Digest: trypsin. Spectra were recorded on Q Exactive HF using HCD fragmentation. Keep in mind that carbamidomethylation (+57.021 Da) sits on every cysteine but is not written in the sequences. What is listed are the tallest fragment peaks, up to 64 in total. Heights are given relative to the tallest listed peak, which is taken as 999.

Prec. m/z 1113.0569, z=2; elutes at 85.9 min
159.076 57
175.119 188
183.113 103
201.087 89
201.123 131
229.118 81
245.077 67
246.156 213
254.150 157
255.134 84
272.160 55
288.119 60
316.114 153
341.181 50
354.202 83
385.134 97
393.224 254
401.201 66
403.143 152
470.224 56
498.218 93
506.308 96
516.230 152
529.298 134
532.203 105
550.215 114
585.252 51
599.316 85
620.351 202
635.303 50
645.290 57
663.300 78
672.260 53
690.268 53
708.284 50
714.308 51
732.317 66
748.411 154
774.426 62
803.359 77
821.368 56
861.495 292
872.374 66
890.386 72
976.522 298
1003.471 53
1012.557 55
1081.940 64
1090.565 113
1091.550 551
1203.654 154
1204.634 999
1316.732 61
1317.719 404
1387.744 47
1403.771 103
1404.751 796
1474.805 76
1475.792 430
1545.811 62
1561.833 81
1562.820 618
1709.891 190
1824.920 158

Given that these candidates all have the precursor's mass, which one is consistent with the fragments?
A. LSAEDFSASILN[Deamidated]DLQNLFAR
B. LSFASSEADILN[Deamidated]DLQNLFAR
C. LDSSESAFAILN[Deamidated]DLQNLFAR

Answer A: LSAEDFSASILN[Deamidated]DLQNLFAR.

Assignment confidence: almost certain
Marked peaks:
1204.634	y(10)
1404.751	y(12)
1562.820	y(14)
1091.550	y(9)
1475.792	y(13)
1317.719	y(11)
976.522	y(8)
861.495	y(7)
393.224	y(3)
246.156	y(2)
620.351	y(5)
1709.891	y(15)
175.119	y(1)
1824.920	y(16)
254.150	b(3)-H2O
748.411	y(6)
316.114	AED internal
403.143	SAED internal
516.230	b(5)
201.123	b(2)
183.113	b(2)-H2O
506.308	y(4)
498.218	b(5)-H2O
201.087	AE internal
229.118	LN[Deamidated] internal
663.300	b(6)
803.359	b(8)-H2O
890.386	b(9)-H2O
245.077	ED internal
401.201	b(4)
732.317	b(7)-H2O
288.119	SAE internal
645.290	b(6)-H2O
159.076	SA internal
821.368	b(8)
272.160	b(3)
1003.471	b(10)-H2O
635.303	a(6)